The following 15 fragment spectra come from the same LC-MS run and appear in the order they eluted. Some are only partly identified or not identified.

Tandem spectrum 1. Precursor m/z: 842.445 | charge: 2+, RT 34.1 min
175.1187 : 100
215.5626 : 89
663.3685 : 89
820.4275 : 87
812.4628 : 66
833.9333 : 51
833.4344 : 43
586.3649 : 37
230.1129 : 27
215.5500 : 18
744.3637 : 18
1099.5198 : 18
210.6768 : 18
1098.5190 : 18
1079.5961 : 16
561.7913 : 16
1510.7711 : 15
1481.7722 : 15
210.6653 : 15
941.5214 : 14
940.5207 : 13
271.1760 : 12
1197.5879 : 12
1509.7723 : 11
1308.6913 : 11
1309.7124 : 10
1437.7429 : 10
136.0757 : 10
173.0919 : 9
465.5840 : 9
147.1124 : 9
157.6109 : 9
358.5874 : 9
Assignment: TQEGTARQPEVAGALR (fairly high, 90%)
Identified fragments: int TA = 173.0919, y1 = 175.1187, b2 = 230.1129, y2-NH3 = 271.1760, y6 = 586.3649, y13^2 = 663.3685, b7 = 744.3637, y8 = 812.4628, prec-H2O^2 = 833.4344, prec-NH3^2 = 833.9333, y9 = 940.5207, y9 13C = 941.5214, y10-NH3 = 1079.5961, b10 = 1098.5190, b10 13C = 1099.5198, b11 = 1197.5879, y13-NH3 = 1308.6913, y14-NH3 = 1437.7429, a15 = 1481.7722, b15 = 1509.7723, b15 13C = 1510.7711

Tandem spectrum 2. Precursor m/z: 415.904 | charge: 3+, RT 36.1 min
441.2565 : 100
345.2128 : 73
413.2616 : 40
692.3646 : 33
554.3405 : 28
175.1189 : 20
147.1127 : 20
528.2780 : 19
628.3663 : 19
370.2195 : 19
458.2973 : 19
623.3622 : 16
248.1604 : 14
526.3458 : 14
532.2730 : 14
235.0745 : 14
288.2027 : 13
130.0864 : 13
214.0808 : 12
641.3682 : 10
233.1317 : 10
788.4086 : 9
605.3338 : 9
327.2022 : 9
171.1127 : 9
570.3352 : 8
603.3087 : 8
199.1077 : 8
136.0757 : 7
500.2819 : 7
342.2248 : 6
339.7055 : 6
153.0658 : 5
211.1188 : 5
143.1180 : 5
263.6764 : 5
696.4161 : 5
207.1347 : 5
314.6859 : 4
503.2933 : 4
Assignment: ARAAALSM(+15.99)IPTK (high, 99%)
Identified fragments: y1-NH3 = 130.0864, y1 = 147.1127, int PT-CO = 171.1127, int PT = 199.1077, b2-NH3 = 211.1188, int SM(+15.99) = 235.0745, y2 = 248.1604, y3-H2O = 327.2022, a4 = 342.2248, y3 = 345.2128, b4 = 370.2195, a5 = 413.2616, b5 = 441.2565, y4 = 458.2973, a6 = 526.3458, b6 = 554.3405, y5 = 605.3338, b7-H2O = 623.3622, y6-CH4SO = 628.3663, b7 = 641.3682, y6 = 692.3646, b8 = 788.4086

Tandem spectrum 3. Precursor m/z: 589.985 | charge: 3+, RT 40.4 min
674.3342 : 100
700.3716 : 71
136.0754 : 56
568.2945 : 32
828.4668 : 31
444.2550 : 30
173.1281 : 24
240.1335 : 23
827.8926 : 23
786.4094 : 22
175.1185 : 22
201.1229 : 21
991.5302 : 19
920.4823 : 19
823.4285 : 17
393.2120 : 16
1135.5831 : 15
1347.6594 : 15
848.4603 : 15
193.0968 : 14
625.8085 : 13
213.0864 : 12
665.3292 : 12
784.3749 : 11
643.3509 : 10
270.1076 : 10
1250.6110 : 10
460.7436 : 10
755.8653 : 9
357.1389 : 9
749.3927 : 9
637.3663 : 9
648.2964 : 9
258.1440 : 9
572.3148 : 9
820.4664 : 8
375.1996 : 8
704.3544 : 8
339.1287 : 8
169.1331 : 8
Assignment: VPPRTAPEPGETVYVR (fairly high, 90%)
Identified fragments: Imm-Y = 136.0754, a2 = 169.1331, y1 = 175.1185, y8^2 = 460.7436, y5 = 637.3663, y14^2 = 786.4094, a8 = 820.4664, y7 = 823.4285, b8 = 848.4603, y8 = 920.4823

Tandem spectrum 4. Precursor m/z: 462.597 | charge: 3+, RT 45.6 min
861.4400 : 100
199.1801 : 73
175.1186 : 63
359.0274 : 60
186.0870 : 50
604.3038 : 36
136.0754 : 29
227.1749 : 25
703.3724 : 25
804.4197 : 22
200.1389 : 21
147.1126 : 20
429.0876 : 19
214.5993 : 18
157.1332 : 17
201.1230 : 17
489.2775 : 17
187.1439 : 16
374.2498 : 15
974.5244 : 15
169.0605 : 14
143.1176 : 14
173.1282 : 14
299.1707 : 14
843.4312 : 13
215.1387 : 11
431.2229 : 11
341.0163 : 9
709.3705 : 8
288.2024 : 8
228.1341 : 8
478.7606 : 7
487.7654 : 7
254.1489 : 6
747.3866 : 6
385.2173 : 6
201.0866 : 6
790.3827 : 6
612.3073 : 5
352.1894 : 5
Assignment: LLANIGTVDDAKR (high, 99%)
Identified fragments: int TV-CO = 173.1282, y1 = 175.1186, int AN = 186.0870, a2 = 199.1801, int AK = 200.1389, int TV = 201.1230, b2 = 227.1749, int NI = 228.1341, int LAN = 299.1707, y6^2 = 352.1894, y3 = 374.2498, y8^2 = 431.2229, y9-H2O^2 = 478.7606, y9^2 = 487.7654, y4 = 489.2775, y5 = 604.3038, y6 = 703.3724, y7 = 804.4197, y8-H2O = 843.4312, y8 = 861.4400, y9 = 974.5244

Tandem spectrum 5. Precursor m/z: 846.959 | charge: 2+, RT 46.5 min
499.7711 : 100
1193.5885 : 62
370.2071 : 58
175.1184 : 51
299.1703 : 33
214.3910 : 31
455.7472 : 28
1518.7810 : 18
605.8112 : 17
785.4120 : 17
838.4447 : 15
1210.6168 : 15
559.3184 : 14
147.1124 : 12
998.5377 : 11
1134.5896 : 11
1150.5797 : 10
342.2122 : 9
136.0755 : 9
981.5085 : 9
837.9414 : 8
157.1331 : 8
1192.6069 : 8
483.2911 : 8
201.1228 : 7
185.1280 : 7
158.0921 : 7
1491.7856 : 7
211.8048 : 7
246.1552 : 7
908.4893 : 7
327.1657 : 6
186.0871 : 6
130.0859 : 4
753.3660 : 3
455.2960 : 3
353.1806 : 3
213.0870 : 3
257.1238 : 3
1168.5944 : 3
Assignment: AINAIPDGRPEAIAER (high, 99%)
Identified fragments: a2 = 157.1331, y1-NH3 = 158.0921, y1 = 175.1184, b2 = 185.1280, int NA = 186.0871, int PD = 213.0870, b3 = 299.1703, a4 = 342.2122, b4-NH3 = 353.1806, b4 = 370.2071, a5 = 455.2960, b5 = 483.2911, y9^2 = 499.7711, y5 = 559.3184, y11^2 = 605.8112, y7 = 785.4120, prec-H2O^2 = 837.9414, prec-NH3^2 = 838.4447, b9 = 908.4893, y9-NH3 = 981.5085, y9 = 998.5377, b11 = 1134.5896, y11-H2O = 1192.6069, y11-NH3 = 1193.5885, y11 = 1210.6168, b15 = 1518.7810

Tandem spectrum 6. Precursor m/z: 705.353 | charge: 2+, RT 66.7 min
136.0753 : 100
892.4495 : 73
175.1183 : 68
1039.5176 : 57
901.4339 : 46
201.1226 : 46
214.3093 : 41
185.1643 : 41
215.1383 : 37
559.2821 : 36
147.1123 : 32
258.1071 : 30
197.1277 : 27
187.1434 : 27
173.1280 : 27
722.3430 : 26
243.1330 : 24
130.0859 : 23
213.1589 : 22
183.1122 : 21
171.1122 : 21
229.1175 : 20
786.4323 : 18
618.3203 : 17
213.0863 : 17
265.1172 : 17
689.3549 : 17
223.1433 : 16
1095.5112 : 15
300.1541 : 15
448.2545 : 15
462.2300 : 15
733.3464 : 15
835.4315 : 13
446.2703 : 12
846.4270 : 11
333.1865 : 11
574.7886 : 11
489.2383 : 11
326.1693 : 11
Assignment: AGELFGIYPEGTR (fairly high, 90%)
Identified fragments: Imm-Y = 136.0753, y1 = 175.1183, b3 = 258.1071, int GEL = 300.1541, y3 = 333.1865, y4 = 462.2300, y5 = 559.2821, y6 = 722.3430, y7 = 835.4315, y8 = 892.4495, y9 = 1039.5176

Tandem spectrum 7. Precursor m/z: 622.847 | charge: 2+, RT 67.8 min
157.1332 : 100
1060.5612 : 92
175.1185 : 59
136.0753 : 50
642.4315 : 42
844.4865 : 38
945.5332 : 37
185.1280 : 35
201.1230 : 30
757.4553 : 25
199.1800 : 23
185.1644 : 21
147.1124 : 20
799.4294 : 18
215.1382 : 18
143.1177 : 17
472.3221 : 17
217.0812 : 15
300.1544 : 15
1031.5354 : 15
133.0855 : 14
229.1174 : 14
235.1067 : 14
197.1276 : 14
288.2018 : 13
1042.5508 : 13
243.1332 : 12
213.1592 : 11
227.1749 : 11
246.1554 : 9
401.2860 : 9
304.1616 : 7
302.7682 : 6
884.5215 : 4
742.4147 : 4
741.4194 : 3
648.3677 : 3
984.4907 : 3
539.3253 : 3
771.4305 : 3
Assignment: AIDTSDGLAILR (high, 99%)
Identified fragments: a2 = 157.1332, y1 = 175.1185, b2 = 185.1280, int IL-CO = 199.1800, int ID-CO = 201.1230, int DT = 217.0812, int IL = 227.1749, int ID = 229.1174, y2 = 288.2018, b3 = 300.1544, y3 = 401.2860, y4 = 472.3221, y6 = 642.4315, y7 = 757.4553, y8 = 844.4865, y9 = 945.5332, y10-H2O = 1042.5508, y10 = 1060.5612

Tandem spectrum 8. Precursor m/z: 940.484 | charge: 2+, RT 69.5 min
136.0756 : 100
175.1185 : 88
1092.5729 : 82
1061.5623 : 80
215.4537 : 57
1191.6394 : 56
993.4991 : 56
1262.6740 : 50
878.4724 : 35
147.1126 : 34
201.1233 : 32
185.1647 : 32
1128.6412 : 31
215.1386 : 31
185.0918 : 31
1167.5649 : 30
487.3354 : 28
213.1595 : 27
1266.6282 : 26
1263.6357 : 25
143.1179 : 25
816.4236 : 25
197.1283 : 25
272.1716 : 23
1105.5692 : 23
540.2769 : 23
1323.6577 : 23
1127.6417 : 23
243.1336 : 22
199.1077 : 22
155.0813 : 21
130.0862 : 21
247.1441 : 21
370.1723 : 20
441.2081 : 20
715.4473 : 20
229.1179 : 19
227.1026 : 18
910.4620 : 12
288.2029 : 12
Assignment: FTPSGQAVVDFTVASTPR (fairly high, 90%)
Identified fragments: y1 = 175.1185, y2 = 272.1716, int PSGQ = 370.1723, int PSGQA = 441.2081, int PSGQAV = 540.2769, y16^2 = 816.4236, y8 = 878.4724, y9 = 993.4991, y10 = 1092.5729, y11 = 1191.6394, y12 = 1262.6740

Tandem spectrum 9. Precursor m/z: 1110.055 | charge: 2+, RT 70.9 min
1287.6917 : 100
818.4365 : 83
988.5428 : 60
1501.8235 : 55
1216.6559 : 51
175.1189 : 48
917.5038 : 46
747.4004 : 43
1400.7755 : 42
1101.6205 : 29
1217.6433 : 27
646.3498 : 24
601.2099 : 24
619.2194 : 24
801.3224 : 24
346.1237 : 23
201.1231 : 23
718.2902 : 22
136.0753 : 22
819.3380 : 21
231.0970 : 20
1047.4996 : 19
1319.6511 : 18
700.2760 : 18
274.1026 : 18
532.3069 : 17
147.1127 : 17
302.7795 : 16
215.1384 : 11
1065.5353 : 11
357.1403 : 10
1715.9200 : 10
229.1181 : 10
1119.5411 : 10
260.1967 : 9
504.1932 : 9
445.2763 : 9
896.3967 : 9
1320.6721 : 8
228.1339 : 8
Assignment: SGETEDVTIADLAVATNSGQIK (high, 99%)
Identified fragments: y1 = 147.1127, int VT = 201.1231, int TI = 215.1384, int DL = 229.1181, int ET = 231.0970, y2 = 260.1967, b3 = 274.1026, int TED = 346.1237, b4-H2O = 357.1403, y4 = 445.2763, b5 = 504.1932, y5 = 532.3069, b6-H2O = 601.2099, b6 = 619.2194, y6 = 646.3498, b7-H2O = 700.2760, b7 = 718.2902, y7 = 747.4004, b8-H2O = 801.3224, y8 = 818.4365, b8 = 819.3380, y9 = 917.5038, y10 = 988.5428, y11 = 1101.6205, y12 = 1216.6559, y13 = 1287.6917, y14 = 1400.7755, y15 = 1501.8235, y17 = 1715.9200

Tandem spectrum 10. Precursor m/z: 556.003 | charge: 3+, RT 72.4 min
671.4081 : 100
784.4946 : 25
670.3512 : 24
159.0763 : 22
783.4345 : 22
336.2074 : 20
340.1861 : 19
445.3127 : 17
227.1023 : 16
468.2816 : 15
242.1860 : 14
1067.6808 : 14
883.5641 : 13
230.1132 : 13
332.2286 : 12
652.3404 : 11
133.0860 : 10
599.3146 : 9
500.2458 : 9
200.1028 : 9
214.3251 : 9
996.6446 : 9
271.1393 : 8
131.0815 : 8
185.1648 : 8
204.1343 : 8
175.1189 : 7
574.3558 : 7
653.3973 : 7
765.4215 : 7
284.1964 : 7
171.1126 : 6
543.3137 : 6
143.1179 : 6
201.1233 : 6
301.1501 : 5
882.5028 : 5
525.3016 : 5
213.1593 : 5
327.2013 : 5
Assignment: TGAAQAVALVLPELKGK (low, 50%); else TGAAQAVALVIPELKGK (low, 50%)
Identified fragments (best match): a2 = 131.0815, int AV-CO = 143.1179, b2 = 159.0763, int AV = 171.1126, int LV-CO = 185.1648, int AQ = 200.1028, y2 = 204.1343, int LV = 213.1593, int PE = 227.1023, b3 = 230.1132, int LK = 242.1860, int AAQ = 271.1393, int VAL = 284.1964, b4 = 301.1501, y6-H2O^2 = 327.2013, y3 = 332.2286, y6^2 = 336.2074, int LPE = 340.1861, y4 = 445.3127, int PELK = 468.2816, b6 = 500.2458, int PELKG = 525.3016, y5 = 574.3558, b7 = 599.3146, b8-H2O = 652.3404, y6-H2O = 653.3973, b8 = 670.3512, y6 = 671.4081, b9-H2O = 765.4215, b9 = 783.4345, y7 = 784.4946, b10 = 882.5028, y8 = 883.5641, y9 = 996.6446, y10 = 1067.6808

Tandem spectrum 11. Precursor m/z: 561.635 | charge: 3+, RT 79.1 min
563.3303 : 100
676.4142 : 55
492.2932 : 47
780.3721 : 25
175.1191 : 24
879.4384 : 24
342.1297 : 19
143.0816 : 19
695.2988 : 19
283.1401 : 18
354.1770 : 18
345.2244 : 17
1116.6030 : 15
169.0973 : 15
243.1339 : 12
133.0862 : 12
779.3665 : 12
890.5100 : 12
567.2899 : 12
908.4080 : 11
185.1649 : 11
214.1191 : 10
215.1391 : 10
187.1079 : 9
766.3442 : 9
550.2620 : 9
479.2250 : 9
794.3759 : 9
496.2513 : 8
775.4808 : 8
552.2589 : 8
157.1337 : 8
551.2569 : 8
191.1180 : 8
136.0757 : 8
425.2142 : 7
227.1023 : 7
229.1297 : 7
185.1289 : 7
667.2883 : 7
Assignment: AAAPANAPEDVIAFVAR (high, 99%)
Identified fragments: b2 = 143.0816, int IA-CO = 157.1337, int AP = 169.0973, y1 = 175.1191, int IA = 185.1289, b3 = 214.1191, int PE = 227.1023, y2-NH3 = 229.1297, int PAN = 283.1401, int PED = 342.1297, y3 = 345.2244, int APAN = 354.1770, b6-NH3 = 479.2250, y4 = 492.2932, b6 = 496.2513, b7-NH3 = 550.2620, y5 = 563.3303, b7 = 567.2899, y6 = 676.4142, y7 = 775.4808, y8 = 890.5100, b10 = 908.4080, y10 = 1116.6030

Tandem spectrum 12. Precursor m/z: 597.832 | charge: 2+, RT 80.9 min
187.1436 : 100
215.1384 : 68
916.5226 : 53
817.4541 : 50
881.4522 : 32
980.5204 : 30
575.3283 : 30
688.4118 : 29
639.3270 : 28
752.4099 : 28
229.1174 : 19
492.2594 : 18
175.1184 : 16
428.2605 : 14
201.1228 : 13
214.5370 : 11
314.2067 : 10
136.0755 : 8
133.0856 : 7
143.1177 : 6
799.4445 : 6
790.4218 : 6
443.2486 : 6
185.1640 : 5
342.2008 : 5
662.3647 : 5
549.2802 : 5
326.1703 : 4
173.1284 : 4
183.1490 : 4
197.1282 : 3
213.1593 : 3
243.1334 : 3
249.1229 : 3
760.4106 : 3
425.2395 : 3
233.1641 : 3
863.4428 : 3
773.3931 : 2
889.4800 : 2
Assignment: TLVELFGLM(+15.99)R (high, 99%)
Identified fragments: y1 = 175.1184, int LV-CO = 185.1640, a2 = 187.1436, b2-H2O = 197.1282, int VE-CO = 201.1228, int LV = 213.1593, b2 = 215.1384, int VE = 229.1174, int EL = 243.1334, b3 = 314.2067, int LVE = 342.2008, b4-H2O = 425.2395, y4-CH4SO = 428.2605, b4 = 443.2486, y4 = 492.2594, y5-CH4SO = 575.3283, y5 = 639.3270, y6-CH4SO = 688.4118, y6 = 752.4099, y7-CH4SO = 817.4541, y7-H2O = 863.4428, y7 = 881.4522, y8-CH4SO = 916.5226, y8 = 980.5204

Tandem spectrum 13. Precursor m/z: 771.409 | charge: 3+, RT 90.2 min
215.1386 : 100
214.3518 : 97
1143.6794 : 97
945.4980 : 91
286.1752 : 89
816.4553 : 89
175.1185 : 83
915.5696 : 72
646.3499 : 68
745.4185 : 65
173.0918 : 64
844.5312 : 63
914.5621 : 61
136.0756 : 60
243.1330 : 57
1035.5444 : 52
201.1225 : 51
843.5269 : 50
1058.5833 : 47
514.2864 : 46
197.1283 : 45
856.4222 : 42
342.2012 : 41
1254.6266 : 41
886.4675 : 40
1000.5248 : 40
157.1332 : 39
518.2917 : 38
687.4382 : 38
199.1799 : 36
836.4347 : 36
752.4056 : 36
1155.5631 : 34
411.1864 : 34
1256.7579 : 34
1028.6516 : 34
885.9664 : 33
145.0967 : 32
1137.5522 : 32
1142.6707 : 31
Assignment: ELADLVGRDGEVLEAVQELTR (high, 99%)
Identified fragments: y1 = 175.1185, a2 = 215.1386, b2 = 243.1330, a3 = 286.1752, int EVL = 342.2012, b4-H2O = 411.1864, y4 = 518.2917, y5 = 646.3499, y6 = 745.4185, y7 = 816.4553, y15^2 = 836.4347, y16^2 = 885.9664, y16^2 13C = 886.4675, y8 = 945.4980, y19^2 = 1035.5444, y9 = 1058.5833, b11-H2O = 1137.5522, b11 = 1155.5631, b12 = 1254.6266

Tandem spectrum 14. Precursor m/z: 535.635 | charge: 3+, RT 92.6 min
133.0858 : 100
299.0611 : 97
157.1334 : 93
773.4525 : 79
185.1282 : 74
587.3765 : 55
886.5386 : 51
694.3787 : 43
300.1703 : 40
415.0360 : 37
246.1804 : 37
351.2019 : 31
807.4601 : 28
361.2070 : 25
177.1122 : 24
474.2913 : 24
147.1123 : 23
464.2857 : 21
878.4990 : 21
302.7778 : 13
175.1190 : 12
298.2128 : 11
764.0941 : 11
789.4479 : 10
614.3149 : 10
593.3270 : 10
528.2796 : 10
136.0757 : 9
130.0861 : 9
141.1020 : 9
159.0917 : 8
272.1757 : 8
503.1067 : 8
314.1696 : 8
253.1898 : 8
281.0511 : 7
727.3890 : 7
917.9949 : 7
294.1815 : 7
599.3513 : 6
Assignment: ATQLAELALTEIGFK (high, 99%)
Identified fragments: y1-NH3 = 130.0861, y1 = 147.1123, y2 = 294.1815, int LAL = 298.2128, int LAE = 314.1696, y3 = 351.2019, y4 = 464.2857, y5 = 593.3270, b6 = 614.3149, y6 = 694.3787, b7 = 727.3890, y7-H2O = 789.4479, y7 = 807.4601, y8 = 878.4990

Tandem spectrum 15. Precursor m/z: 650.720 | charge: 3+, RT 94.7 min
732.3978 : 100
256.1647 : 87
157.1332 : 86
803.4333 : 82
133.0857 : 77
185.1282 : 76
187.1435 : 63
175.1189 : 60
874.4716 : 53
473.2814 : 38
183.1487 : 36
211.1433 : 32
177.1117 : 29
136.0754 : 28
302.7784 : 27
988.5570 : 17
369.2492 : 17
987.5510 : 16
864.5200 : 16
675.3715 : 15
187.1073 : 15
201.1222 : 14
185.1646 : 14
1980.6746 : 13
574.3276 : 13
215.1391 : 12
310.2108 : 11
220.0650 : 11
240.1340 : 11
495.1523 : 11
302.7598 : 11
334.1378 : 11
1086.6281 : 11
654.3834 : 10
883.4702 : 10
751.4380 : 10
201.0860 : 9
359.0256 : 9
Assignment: ALALVDAPIVIAAGTTGGLAR (high, 99%)
Identified fragments: a2 = 157.1332, y1 = 175.1189, int PI-CO = 183.1487, b2 = 185.1282, int PI = 211.1433, b3 = 256.1647, int PIV = 310.2108, b4 = 369.2492, y5 = 473.2814, y6 = 574.3276, b7 = 654.3834, y7 = 675.3715, y8 = 732.3978, b8 = 751.4380, y9 = 803.4333, b9 = 864.5200, y10 = 874.4716, y11 = 987.5510, y11 13C = 988.5570, y12 = 1086.6281

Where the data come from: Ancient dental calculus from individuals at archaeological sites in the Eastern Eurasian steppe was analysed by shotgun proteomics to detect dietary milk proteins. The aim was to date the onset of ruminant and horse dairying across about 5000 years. Recorded for this sample: organism: Homo sapiens (ancient); material: dental calculus; extract: demineralized, SP3 protein extraction. Enzymatic digestion was performed using trypsin. MS/MS acquired on Q Exactive.